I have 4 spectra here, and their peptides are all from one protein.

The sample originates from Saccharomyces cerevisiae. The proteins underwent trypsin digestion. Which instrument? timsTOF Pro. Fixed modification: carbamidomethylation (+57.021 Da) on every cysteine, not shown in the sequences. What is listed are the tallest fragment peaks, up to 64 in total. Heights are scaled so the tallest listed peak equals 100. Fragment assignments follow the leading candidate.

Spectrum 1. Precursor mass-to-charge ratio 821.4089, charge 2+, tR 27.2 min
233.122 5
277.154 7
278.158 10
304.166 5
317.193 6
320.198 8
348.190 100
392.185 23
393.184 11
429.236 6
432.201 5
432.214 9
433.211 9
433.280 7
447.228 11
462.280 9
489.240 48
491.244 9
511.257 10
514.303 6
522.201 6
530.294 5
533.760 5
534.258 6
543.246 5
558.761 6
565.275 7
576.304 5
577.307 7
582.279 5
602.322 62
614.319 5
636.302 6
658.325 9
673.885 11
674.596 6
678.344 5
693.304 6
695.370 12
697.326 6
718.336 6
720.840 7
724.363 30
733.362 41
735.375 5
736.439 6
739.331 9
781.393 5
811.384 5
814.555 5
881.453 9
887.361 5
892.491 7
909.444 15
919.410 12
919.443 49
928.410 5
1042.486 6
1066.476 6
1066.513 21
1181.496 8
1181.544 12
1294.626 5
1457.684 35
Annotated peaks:
277.154,int LY
317.193,y3+
320.198,a3+
348.190,b3+
432.214,y4+
489.240,y5+
533.760,y9++
534.258,y9++ isotope
576.304,b5+
602.322,y6+
720.840,y12-NH3++
733.362,y7+
881.453,a7+
909.444,b7+
919.443,y8+
1066.513,y9+
1181.544,y10+
1294.626,y11+
1457.684,y12+
Peptide call: ALYIDFWMLGDAAR [99%]

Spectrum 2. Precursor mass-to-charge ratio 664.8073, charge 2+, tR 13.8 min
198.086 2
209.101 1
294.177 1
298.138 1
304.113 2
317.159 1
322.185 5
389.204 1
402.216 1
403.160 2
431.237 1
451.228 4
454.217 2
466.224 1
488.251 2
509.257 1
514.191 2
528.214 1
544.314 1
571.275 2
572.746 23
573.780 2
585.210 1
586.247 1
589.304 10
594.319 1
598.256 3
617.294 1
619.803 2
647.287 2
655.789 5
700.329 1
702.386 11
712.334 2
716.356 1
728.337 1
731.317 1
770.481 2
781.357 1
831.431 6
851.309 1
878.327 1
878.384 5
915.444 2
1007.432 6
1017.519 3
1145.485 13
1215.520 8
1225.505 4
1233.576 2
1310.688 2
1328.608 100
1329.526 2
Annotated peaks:
294.177,y2+
322.185,b3+
451.228,b4+
454.217,y3+
528.214,int HEFN
572.746,y8++
585.210,int FNYC
712.334,b6+
731.317,y5+
878.384,y6+
1007.432,y7+
1215.520,y9+
1328.608,precursor+
Peptide call: LAHEFNYCFK [99%]

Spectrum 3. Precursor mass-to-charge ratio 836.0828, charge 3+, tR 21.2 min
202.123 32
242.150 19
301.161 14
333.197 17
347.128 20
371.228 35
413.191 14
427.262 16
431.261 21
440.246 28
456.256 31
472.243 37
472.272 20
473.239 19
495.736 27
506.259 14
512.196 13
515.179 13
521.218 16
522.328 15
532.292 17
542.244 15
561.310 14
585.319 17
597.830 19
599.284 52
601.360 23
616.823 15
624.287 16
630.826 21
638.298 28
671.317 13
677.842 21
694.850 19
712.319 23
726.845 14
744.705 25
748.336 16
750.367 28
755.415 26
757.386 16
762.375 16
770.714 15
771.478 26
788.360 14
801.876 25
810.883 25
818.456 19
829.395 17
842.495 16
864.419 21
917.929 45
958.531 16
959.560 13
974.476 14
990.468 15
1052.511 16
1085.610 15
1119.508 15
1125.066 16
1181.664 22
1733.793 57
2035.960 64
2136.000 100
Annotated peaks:
371.228,b4+
472.272,b5+
495.736,y8++
599.284,y5+
638.298,y11++
694.850,y12++
750.367,y20+++
755.415,b8-H2O+
917.929,y16++
974.476,y17++
990.468,y8+
1119.508,y9+
1125.066,y20++
1733.793,y15+
2136.000,y19+
Peptide call: TGVITSITDETLGVEYLDTEHGR [99%]

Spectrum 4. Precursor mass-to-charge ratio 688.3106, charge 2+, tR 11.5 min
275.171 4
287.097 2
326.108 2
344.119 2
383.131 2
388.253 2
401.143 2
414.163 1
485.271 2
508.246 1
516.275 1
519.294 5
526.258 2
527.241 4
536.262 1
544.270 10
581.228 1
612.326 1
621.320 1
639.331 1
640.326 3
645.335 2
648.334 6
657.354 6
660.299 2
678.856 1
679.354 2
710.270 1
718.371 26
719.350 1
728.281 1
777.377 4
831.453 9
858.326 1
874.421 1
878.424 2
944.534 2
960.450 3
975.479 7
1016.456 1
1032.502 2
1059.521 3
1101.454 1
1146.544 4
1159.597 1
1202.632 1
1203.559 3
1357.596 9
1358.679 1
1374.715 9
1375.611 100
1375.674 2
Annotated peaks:
275.171,y2+
287.097,b4+
326.108,b5-H2O+
344.119,b5+
383.131,b6-H2O+
388.253,y3+
401.143,b6+
508.246,y9-NH3++
519.294,y4+
536.262,y10-H2O++
581.228,b8-H2O+
648.334,y5+
710.270,b9-H2O+
728.281,b9+
777.377,y6+
878.424,y7+
975.479,y8+
1032.502,y9+
1101.454,b12+
1146.544,y11+
1203.559,y12+
1375.611,precursor+
Peptide call: GDGGGGPTEEMLQK [99%]

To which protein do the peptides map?
Alpha-mannosidase (AMS1, P22855).

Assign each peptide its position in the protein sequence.
ALYIDFWMLGDAAR (214-227), GDGGGGPTEEMLQK (501-514), TGVITSITDETLGVEYLDTEHGR (722-744), LAHEFNYCFK (954-963).

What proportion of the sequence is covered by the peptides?
Of 1083 residues, they cover 61 (6%).